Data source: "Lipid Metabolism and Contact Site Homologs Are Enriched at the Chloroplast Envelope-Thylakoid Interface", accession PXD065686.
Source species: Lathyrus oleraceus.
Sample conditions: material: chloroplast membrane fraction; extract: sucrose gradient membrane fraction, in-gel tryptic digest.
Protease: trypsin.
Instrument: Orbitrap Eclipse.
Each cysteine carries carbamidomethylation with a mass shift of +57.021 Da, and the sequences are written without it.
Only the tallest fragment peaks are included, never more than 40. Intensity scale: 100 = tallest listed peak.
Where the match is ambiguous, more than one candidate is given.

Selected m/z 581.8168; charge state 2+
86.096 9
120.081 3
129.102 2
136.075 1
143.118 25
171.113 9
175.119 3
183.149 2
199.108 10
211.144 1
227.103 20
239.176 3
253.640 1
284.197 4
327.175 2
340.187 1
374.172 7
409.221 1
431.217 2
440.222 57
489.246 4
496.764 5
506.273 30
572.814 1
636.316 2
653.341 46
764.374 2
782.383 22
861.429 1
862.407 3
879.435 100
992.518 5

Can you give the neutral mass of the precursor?
That works out to 1161.619 Da: (m/z − 1.00728) × 2.

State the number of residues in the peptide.
Length: 10 residues.

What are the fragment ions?
y1	175.119
y3	409.221
y4	506.273
y5	653.341
y5 2+	327.175
y6	782.383
y7	879.435
y7 2+	440.222
y8	992.518
y8 2+	496.764
b2	171.113
b3	284.197
y4-NH3	489.246
y5-NH3	636.316
y6-H2O	764.374
y7-H2O	861.429
y7-NH3	862.407
y7-H2O 2+	431.217
a2	143.118
prec-H2O 2+	572.814
internal LP-CO	183.149
internal PE-CO	199.108
internal LP	211.144
internal PE	227.103
internal LPE	340.187
internal PEF	374.172
imm L/I	86.096
imm F	120.081

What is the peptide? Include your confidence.
GILPEFPSFR
Certainty: very high
Alternative assignments: -

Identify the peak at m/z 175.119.
m/z 175.119 is labelled y1, which refers to the last residue (R), charge 1+.

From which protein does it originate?
Uncharacterized protein (KIW84_061836, A0A9D4W633, Pisum sativum), residues 723 to 732.

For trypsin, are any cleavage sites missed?
Count: 0.